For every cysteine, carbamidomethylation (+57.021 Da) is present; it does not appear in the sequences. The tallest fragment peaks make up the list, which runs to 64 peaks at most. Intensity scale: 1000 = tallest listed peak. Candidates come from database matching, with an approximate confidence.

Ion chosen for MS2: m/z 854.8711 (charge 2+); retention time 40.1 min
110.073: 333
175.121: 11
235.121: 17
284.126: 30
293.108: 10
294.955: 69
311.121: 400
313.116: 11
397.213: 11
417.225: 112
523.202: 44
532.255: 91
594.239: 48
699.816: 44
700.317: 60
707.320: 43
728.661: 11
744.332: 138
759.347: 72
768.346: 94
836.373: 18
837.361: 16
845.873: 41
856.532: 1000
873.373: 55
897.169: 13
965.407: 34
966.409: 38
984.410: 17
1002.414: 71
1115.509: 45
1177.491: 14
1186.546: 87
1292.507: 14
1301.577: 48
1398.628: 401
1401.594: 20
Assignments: immonium H (110.073); y1 (175.121); internal HP (235.121); internal PDA (284.126); b2-H2O (293.108); b2 (311.121); internal PDAL (397.213); y3 (417.225); b4 (523.202); y4 (532.255); b5 (594.239); y12++ (699.816); y12++ isotope (700.317); b6 (707.320); y6 (744.332); y13-H2O++ (759.347); y13++ (768.346); b7 (836.373); prec-H2O++ (845.873); y7 (873.373); b8 (965.407); b8 isotope (966.409); y8-H2O (984.410); y8 (1002.414); y9 (1115.509); b10 (1177.491); y10 (1186.546); b11 (1292.507); y11 (1301.577); y12 (1398.628)
Proposed peptide: [+42.0106]-MHPDALEEPDDQNR - 0.99
Modified residues: acetylation on the N-terminus; Monoisotopic mass: 1707.7159 Da; Error: +6.9 ppm; Bonds covered: 11 of 13; Protein match: Low affinity immunoglobulin gamma Fc region receptor II-b (FCGR2B, P31994); Residues: 296-309; Taxon: Homo sapiens; Order not shown by the fragments: P9-D10, Q12-N13

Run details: This sample is of Homo sapiens origin. Tandem mass spectra were obtained by HCD.